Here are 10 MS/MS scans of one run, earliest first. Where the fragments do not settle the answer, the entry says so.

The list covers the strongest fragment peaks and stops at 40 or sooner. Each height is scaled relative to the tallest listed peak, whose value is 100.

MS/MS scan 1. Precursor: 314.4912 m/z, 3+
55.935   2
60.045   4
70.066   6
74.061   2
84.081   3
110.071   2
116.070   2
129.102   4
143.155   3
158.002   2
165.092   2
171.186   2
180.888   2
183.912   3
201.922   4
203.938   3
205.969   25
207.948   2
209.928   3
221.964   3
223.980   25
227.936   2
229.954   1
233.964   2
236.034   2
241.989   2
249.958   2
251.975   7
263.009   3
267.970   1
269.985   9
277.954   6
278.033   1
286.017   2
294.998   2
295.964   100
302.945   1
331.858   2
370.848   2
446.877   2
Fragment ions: none
Call: none found
Neutral mass: 940.452 Da

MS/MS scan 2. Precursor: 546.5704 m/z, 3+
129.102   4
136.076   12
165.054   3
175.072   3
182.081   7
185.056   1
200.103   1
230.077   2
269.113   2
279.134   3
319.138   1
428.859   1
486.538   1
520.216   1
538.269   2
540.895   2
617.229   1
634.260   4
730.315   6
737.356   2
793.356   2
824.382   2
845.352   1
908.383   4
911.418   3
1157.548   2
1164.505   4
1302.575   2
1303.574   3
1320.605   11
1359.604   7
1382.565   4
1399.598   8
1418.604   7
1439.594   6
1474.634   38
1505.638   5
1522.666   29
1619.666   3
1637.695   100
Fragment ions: none
Call: unassigned
Neutral mass: 1636.689 Da

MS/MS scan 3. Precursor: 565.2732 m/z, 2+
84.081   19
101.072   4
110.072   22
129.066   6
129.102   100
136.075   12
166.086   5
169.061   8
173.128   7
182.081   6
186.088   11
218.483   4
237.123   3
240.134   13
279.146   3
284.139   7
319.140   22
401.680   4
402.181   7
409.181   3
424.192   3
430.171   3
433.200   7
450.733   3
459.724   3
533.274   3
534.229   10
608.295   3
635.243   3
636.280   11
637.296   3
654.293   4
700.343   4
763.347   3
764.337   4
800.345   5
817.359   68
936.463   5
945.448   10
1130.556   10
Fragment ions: none
Call: no confident match
Neutral mass: 1128.532 Da

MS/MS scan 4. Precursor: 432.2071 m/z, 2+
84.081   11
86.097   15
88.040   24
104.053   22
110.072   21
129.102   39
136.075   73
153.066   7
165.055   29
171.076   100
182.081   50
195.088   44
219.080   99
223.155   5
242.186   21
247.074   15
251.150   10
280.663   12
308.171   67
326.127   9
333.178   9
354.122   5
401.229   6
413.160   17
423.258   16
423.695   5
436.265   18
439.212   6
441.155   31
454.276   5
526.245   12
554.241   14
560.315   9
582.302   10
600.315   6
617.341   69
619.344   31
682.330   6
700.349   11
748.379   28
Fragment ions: none
Call: not identified
Neutral mass: 862.400 Da

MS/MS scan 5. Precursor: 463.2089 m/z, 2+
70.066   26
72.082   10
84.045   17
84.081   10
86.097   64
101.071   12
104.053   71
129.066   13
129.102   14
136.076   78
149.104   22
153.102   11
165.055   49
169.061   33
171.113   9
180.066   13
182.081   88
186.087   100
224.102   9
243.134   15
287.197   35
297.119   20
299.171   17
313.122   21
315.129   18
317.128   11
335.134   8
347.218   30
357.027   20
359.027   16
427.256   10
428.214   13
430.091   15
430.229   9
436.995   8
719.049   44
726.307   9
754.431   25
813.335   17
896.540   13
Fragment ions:
* 84.05 = Imm-E-18
* 86.10 = Imm-L/I
* 101.07 = Imm-Q
* 104.05 = Imm-M
* 136.08 = Imm-Y
* 169.06 = b2-17
* 182.08 = y1
* 186.09 = b2
* 243.13 = internal IE
* 297.12 = internal EGQ-18
* 299.17 = b3
* 313.12 = y2
* 315.13 = internal EGQ
* 317.13 = internal GQM
* 428.21 = b4
Call: GQIEGQMY
Estimated confidence: high
Next best: none found
Neutral mass: 924.403 Da

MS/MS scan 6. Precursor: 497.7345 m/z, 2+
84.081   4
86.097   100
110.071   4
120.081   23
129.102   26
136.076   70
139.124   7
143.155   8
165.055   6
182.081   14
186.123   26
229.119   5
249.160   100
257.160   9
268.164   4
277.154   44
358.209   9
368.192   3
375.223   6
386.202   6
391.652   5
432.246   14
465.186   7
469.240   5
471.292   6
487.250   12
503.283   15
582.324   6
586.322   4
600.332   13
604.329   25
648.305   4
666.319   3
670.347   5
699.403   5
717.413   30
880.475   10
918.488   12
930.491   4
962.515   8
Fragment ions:
* 86.10 = Imm-L/I
* 110.07 = Imm-H
* 120.08 = Imm-F
* 136.08 = Imm-Y
* 182.08 = y1
* 648.31 = b7-18
* 666.32 = b7
Call: GLHEAASFY
Estimated confidence: low
Next best: none found
Neutral mass: 993.454 Da
Probable co-eluting peptide: IYLTAGKEV, charge 2, m/z 497.28; its peaks: b2 277.15, y3 375.22, y4 432.25, y5 503.28, y6 604.33, y7 717.41, y8 880.48

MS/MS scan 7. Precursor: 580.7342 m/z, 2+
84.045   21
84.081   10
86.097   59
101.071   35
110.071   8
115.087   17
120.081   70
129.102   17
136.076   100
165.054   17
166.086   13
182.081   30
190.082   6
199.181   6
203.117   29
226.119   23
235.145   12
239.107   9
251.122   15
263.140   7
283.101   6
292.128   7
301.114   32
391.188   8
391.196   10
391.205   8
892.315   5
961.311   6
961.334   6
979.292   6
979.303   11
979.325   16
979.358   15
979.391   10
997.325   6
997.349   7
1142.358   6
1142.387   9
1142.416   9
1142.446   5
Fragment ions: none
Call: none found
Neutral mass: 1159.454 Da

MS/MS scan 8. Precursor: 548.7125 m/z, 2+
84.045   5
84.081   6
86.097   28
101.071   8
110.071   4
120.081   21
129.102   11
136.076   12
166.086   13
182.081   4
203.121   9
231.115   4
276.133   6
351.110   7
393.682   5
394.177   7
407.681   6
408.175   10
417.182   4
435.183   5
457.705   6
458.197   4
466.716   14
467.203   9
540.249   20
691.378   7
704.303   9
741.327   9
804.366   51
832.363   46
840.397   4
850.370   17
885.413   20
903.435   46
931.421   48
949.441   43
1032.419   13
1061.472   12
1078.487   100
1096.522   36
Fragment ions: none
Call: no peptide assigned
Neutral mass: 1095.410 Da

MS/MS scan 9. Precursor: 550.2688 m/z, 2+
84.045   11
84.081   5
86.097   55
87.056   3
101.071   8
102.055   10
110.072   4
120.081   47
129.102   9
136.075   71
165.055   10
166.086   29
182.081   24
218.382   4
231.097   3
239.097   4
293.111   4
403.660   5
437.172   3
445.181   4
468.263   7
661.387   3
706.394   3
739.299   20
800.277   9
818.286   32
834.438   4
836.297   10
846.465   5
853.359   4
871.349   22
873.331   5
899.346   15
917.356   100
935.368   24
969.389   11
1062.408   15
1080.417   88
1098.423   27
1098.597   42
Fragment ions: none
Call: unidentified
Neutral mass: 1098.523 Da

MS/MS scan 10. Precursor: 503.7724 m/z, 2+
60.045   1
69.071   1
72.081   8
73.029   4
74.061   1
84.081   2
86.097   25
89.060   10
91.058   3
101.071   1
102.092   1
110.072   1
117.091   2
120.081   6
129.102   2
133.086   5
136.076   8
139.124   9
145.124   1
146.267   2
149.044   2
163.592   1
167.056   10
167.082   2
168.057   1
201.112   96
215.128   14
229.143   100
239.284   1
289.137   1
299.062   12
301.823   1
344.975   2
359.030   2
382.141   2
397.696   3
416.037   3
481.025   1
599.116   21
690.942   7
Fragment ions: none
Call: unidentified
Neutral mass: 1005.530 Da

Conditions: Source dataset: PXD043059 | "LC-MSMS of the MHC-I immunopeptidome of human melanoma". Sample species: Homo sapiens. Sample details: extract: MHC class I immunoprecipitated peptides. These peptides were analyzed without prior protease digestion. The data come from orbitrap.